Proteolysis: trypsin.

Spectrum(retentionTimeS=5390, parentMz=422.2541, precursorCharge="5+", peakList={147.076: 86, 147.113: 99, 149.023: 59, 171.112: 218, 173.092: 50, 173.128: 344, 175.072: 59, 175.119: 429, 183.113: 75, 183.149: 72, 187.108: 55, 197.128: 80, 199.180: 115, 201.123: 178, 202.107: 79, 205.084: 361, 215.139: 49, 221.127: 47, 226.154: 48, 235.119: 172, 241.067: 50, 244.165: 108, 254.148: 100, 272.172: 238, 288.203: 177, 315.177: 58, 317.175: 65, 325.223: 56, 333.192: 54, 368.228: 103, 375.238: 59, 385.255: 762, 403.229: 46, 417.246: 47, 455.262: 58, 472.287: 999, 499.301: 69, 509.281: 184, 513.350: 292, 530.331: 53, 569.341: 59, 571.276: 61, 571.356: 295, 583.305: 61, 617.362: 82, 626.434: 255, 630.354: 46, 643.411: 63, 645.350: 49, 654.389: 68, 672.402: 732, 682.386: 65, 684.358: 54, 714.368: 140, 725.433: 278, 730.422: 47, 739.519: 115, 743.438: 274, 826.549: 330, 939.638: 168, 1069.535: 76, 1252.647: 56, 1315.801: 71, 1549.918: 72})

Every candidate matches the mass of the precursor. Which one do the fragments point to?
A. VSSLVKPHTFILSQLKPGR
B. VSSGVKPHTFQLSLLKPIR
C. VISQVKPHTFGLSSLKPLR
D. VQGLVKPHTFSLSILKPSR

The answer is B, VSSGVKPHTFQLSLLKPIR. Looking at matched b and y ions, we get 2 for A, 11 for B, 6 for C and 2 for D.

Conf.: near certain
Marked peaks: y3 (385.255); y1 (175.119); y7 (826.549); y4 (513.350); y5 (626.434); y2 (288.203); y8 (939.638); y6 (739.519); y3-17 (368.228); y13 (1549.918); y11 (1315.801); int VKP (325.223); b2 (187.108)
Probably co-isolated: VATVSLPR, charge 2, m/z 421.76; its peaks: b2 (171.112); y2 (272.172); y4 (472.287); y5 (571.356); y6 (672.402); y7 (743.438)